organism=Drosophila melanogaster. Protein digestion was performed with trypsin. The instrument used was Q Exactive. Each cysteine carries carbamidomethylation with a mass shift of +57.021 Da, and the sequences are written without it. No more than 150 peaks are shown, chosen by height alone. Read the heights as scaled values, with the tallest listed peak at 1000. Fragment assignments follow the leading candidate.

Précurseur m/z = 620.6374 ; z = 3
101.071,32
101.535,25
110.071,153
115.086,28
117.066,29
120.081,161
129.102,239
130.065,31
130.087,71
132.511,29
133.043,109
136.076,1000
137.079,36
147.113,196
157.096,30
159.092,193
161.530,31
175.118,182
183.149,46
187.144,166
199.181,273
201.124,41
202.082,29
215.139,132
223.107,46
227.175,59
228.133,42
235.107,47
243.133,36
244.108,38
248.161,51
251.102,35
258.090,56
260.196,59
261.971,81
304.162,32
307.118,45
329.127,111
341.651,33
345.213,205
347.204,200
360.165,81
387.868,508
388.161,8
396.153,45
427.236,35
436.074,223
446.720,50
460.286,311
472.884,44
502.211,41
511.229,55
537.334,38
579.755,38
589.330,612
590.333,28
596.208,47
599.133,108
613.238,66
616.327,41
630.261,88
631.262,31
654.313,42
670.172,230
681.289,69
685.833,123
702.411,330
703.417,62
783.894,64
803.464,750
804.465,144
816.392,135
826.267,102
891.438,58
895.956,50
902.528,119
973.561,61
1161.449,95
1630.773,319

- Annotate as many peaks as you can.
  175.118 (y1+); 347.204 (y3+); 460.286 (y4+); 589.330 (y5+); 702.411 (y6+); 803.464 (y7+); 902.528 (y8+); 973.561 (y9+); 202.082 (b3+); 388.161 (b4+); 630.261 (b6+); 613.238 (b6-NH3+); 117.066 (a2+); 360.165 (a4+); 329.127 (int PCA); 101.071 (Q immonium); 133.043 (C(cam) immonium); 159.092 (W immonium); 590.333 (y5+ isotope); 631.262 (b6+ isotope); 703.417 (y6+ isotope); 804.465 (y7+ isotope)

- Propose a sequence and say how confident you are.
  SGGWNQPCAVTLELTAR
Estimated probability: 99%